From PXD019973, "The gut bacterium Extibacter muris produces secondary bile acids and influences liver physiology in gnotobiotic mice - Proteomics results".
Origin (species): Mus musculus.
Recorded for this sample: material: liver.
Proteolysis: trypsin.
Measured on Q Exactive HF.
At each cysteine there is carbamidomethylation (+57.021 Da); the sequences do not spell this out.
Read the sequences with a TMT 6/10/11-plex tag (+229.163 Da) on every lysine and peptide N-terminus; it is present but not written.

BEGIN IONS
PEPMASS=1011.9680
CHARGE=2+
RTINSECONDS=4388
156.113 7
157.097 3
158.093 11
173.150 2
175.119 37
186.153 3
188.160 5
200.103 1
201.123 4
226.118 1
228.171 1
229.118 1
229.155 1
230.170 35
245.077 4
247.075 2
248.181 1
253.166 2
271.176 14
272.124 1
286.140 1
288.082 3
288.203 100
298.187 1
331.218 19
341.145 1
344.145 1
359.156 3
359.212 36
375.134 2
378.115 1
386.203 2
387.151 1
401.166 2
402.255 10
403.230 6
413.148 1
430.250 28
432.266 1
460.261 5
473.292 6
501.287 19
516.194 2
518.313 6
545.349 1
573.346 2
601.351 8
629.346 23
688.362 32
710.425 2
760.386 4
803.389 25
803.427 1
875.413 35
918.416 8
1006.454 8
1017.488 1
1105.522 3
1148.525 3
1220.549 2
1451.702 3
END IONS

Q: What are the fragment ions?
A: y1 175.119 | y2 288.203 | y3 403.230 | y6 688.362 | y7 803.389 | y8 918.416 | y9 1017.488 | y10 1148.525 | b1 359.212 | b2 430.250 | b3 501.287 | b4 629.346 | b5 760.386 | b6 875.413 | b7 1006.454 | b8 1105.522 | b9 1220.549 | y1-NH3 158.093 | y2-NH3 271.176 | y3-NH3 386.203 | a1 331.218 | a2 402.255 | a3 473.292 | a4 601.351 | internal GV 157.097 | internal AQ 200.103 | internal VE-CO 201.123 | internal VE 229.118 | internal ED 245.077 | internal MD 247.075 | internal DGV 272.124 | internal GVE 286.140 | internal N[+0.9840]DG 288.082 | internal VED 344.145 | internal QMD 375.134 | internal MDM 378.115 | internal VN[+0.9840]DG 387.151 | internal DGVE 401.166 | cleaved tag 230.170

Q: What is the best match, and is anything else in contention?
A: {"EAAQMDMVN[+0.9840]DGVEDLR": "secure"}